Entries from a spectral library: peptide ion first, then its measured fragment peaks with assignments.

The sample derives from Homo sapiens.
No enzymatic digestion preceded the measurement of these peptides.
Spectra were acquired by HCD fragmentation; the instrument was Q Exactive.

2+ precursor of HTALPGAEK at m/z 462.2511
peak(102.05, 10) = immonium E
peak(110.07, 73) = immonium H
peak(116.07, 5)
peak(120.08, 9)
peak(129.10, 69) = y1-H2O
peak(130.09, 9) = y1-NH3
peak(132.10, 6)
peak(136.08, 7)
peak(138.07, 3)
peak(141.10, 3)
peak(147.11, 15) = y1
peak(149.04, 5)
peak(155.08, 3)
peak(156.08, 4)
peak(159.08, 6)
peak(167.06, 11)
peak(173.09, 7)
peak(183.11, 4)
peak(187.07, 3)
peak(187.11, 3)
peak(195.09, 4)
peak(211.12, 4) = a2
peak(239.11, 18) = b2
peak(240.13, 6)
peak(258.15, 6) = y2-H2O
peak(276.15, 8) = y2
peak(341.02, 15)
peak(347.23, 3)
peak(347.56, 9)
peak(347.90, 10)
peak(355.16, 6) = internal PGAE
peak(359.03, 100)
peak(381.73, 5)
peak(404.58, 8)
peak(404.91, 4)
peak(405.22, 3) = b4-H2O
peak(406.23, 10)
peak(412.70, 5)
peak(417.98, 6)
peak(418.74, 4)
peak(418.98, 6)
peak(423.24, 7) = b4
peak(429.09, 55)
peak(443.89, 3)
peak(443.96, 5)
peak(445.00, 11)
peak(445.12, 7)
peak(446.78, 3)
peak(453.25, 39) = parent-H2O(2+)
peak(453.85, 3)
peak(454.26, 3)
peak(464.30, 5)
peak(471.87, 3)
peak(501.27, 27) = y5
peak(577.31, 3) = b6
peak(584.84, 3)
peak(614.35, 3) = y6
peak(630.34, 4) = b7-H2O
peak(648.34, 3) = b7
peak(685.38, 8) = y7
peak(759.38, 4) = b8-H2O
peak(777.39, 3) = b8
peak(786.44, 15) = y8
peak(796.42, 6)
Est. probability: 99%

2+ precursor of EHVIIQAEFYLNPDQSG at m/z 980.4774
peak(185.09, 4) = internal PD-CO
peak(199.07, 6)
peak(212.10, 7) = internal NP
peak(213.09, 16) = internal PD
peak(216.10, 5) = internal QS
peak(228.13, 4) = internal LN
peak(230.11, 12)
peak(244.09, 8) = internal DQ
peak(249.10, 5) = b2-H2O
peak(267.11, 15) = b2
peak(273.12, 14) = y3-H2O
peak(274.10, 8) = y3-NH3
peak(291.13, 15) = y3
peak(311.14, 4) = internal FY
peak(313.15, 4)
peak(327.13, 5) = internal NPD
peak(331.12, 3) = internal DQS
peak(341.15, 49) = internal PDQ
peak(344.16, 4)
peak(348.17, 6) = b3-H2O
peak(366.18, 33) = b3
peak(391.20, 4) = internal YLN
peak(406.16, 4) = y4
peak(410.17, 6)
peak(428.18, 17) = internal PDQS
peak(455.19, 10) = internal NPDQ
peak(461.25, 9) = b4-H2O
peak(473.21, 5)
peak(479.26, 27) = b4
peak(485.20, 12) = y5-H2O
peak(486.18, 14) = y5-NH3
peak(503.21, 100) = y5
peak(534.28, 4) = b9(2+)
peak(542.22, 5)
peak(574.33, 6) = b5-H2O
peak(588.23, 3)
peak(592.34, 21) = b5
peak(600.23, 3) = y6-NH3
peak(615.81, 4) = b10(2+)
peak(617.25, 22) = y6
peak(702.39, 5) = b6-H2O
peak(720.40, 18) = b6
peak(773.43, 4) = b7-H2O
peak(791.44, 19) = b7
peak(866.41, 3)
peak(892.48, 3) = a8
peak(902.47, 9) = b8-H2O
peak(916.44, 7)
peak(920.48, 34) = b8
peak(962.43, 4)
peak(1039.56, 6) = a9
peak(1049.54, 6) = b9-H2O
peak(1067.55, 39) = b9
peak(1202.62, 5) = a10
peak(1212.60, 6) = b10-H2O
peak(1230.62, 43) = b10
peak(1325.68, 5) = b11-H2O
peak(1343.70, 35) = b11
peak(1412.71, 7)
peak(1429.74, 5) = a12
peak(1439.73, 6) = b12-H2O
peak(1440.73, 6) = b12-NH3
peak(1457.74, 42) = b12
peak(1669.82, 4) = b14
Est. probability: 99%

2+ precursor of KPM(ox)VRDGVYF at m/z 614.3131
peak(129.10, 57)
peak(136.08, 63) = immonium Y
peak(165.14, 4)
peak(166.09, 32) = y1
peak(209.13, 5) = b2-NH3
peak(226.16, 14) = b2
peak(293.08, 8)
peak(329.15, 38) = y2
peak(342.15, 5)
peak(354.25, 4)
peak(372.20, 6) = b6(2+)
peak(375.25, 9)
peak(392.26, 3)
peak(393.26, 16)
peak(411.27, 8)
peak(418.24, 4)
peak(427.73, 3)
peak(435.73, 4)
peak(436.24, 15)
peak(447.29, 4)
peak(447.33, 4)
peak(450.24, 14) = b8(2+)
peak(453.73, 5)
peak(467.73, 9)
peak(485.78, 6)
peak(499.77, 11)
peak(500.27, 5)
peak(508.78, 5)
peak(517.78, 16)
peak(518.27, 20) = y9-CH4SO(2+)
peak(523.25, 4)
peak(531.77, 32) = b9(2+)
peak(540.78, 19)
peak(542.31, 4)
peak(550.27, 44) = y9(2+)
peak(557.81, 6)
peak(560.32, 10)
peak(573.31, 18)
peak(573.80, 32)
peak(578.33, 10)
peak(582.31, 100) = parent-CH4SO(2+)
peak(596.79, 11)
peak(605.31, 20) = parent-H2O(2+)
peak(605.80, 33) = parent-NH3(2+)
peak(707.38, 6)
peak(743.39, 6) = b6
peak(756.37, 6) = y6
peak(771.38, 21)
peak(807.48, 4)
peak(818.45, 3)
peak(835.48, 8) = b8-CH4SO
peak(855.44, 14) = y7
peak(870.45, 6)
peak(871.48, 6) = a8
peak(882.45, 9) = b8-NH3
peak(899.48, 19) = b8
peak(934.45, 11)
peak(938.47, 19) = y8-CH4SO
peak(998.54, 5) = b9-CH4SO
peak(1002.47, 20) = y8
peak(1035.53, 86) = y9-CH4SO
peak(1062.54, 7) = b9
peak(1069.51, 3)
peak(1099.52, 90) = y9
Est. probability: 99%

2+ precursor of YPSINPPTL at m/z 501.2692
peak(110.07, 8)
peak(118.09, 5)
peak(119.05, 7)
peak(120.08, 13)
peak(129.10, 9)
peak(131.07, 7)
peak(132.10, 82) = y1
peak(133.09, 100)
peak(136.08, 58) = immonium Y
peak(145.09, 34)
peak(147.04, 7)
peak(157.09, 5)
peak(167.08, 7) = internal PS-H2O
peak(171.11, 7) = internal PT-CO
peak(177.05, 4)
peak(177.11, 18)
peak(181.10, 4) = internal PT-H2O
peak(185.09, 11) = internal PS
peak(189.11, 7)
peak(199.11, 14) = internal PT
peak(215.14, 8) = y2-H2O
peak(219.13, 4)
peak(233.13, 18) = a2
peak(233.15, 15) = y2
peak(250.16, 5)
peak(261.12, 17) = b2
peak(268.17, 7)
peak(278.15, 10) = internal PPT-H2O
peak(280.17, 7) = internal PSI-H2O
peak(296.16, 19) = internal PPT
peak(298.18, 6) = internal PSI
peak(312.19, 9) = y3-H2O
peak(330.15, 8) = b3-H2O
peak(330.20, 20) = y3
peak(336.67, 5)
peak(341.65, 6)
peak(348.15, 8) = b3
peak(354.19, 6)
peak(375.17, 5)
peak(394.21, 4)
peak(409.24, 61) = y4-H2O
peak(410.73, 49)
peak(411.65, 7)
peak(412.22, 31) = internal PSIN
peak(420.16, 8)
peak(427.25, 58) = y4
peak(433.24, 5) = a4
peak(443.23, 6) = b4-H2O
peak(461.24, 6) = b4
peak(492.27, 9) = parent-H2O(2+)
peak(509.27, 5) = internal PSINP
peak(523.29, 5) = y5-H2O
peak(530.26, 9)
peak(547.28, 10) = a5
peak(557.27, 9) = b5-H2O
peak(558.26, 6) = b5-NH3
peak(575.22, 5)
peak(575.28, 90) = b5
peak(655.31, 9) = b6-NH3
peak(672.33, 35) = b6
peak(825.36, 4)
peak(852.42, 15) = b8-H2O
peak(869.39, 6)
peak(870.44, 12) = b8
Est. probability: 95%

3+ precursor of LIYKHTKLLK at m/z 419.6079
peak(132.10, 4)
peak(136.08, 30) = immonium Y
peak(147.11, 34) = y1
peak(169.13, 16)
peak(197.13, 6)
peak(197.16, 6)
peak(199.18, 100) = a2
peak(227.18, 16) = b2
peak(231.12, 7)
peak(242.19, 4) = y2-H2O
peak(249.16, 9)
peak(260.20, 13) = y2
peak(261.16, 6)
peak(275.14, 6)
peak(292.17, 22) = internal YK
peak(316.12, 3)
peak(355.27, 3) = y3-H2O
peak(361.24, 6) = y6-H2O(2+)
peak(362.73, 5)
peak(363.72, 3)
peak(367.21, 4) = internal KHT
peak(370.24, 14) = y6(2+)
peak(373.28, 5) = y3
peak(377.22, 4)
peak(392.21, 6)
peak(394.73, 10)
peak(410.76, 4)
peak(413.61, 7) = parent-H2O(3+)
peak(414.25, 7)
peak(425.29, 4) = y7-H2O(2+)
peak(429.23, 4) = internal YKH
peak(434.29, 15) = y7(2+)
peak(442.77, 9) = b7(2+)
peak(452.25, 3)
peak(462.28, 4)
peak(470.30, 5)
peak(480.29, 3) = internal HTKL
peak(484.28, 3)
peak(485.32, 3)
peak(493.61, 4)
peak(501.37, 7) = y4
peak(506.82, 16) = y8-H2O(2+)
peak(507.28, 3)
peak(508.79, 3)
peak(515.82, 69) = y8(2+)
peak(524.30, 4)
peak(536.98, 4)
peak(563.36, 8) = y9-H2O(2+)
peak(565.33, 6)
peak(572.31, 3)
peak(572.37, 39) = y9(2+)
peak(589.33, 7)
peak(593.38, 8)
peak(602.42, 18) = y5
peak(641.41, 16)
peak(721.47, 15) = y6-H2O
peak(724.45, 5)
peak(739.48, 49) = y6
peak(753.44, 3)
peak(771.45, 8)
peak(866.53, 4) = b7-H2O
peak(867.58, 8) = y7
peak(884.53, 14) = b7
peak(997.63, 4) = b8
Est. probability: 99%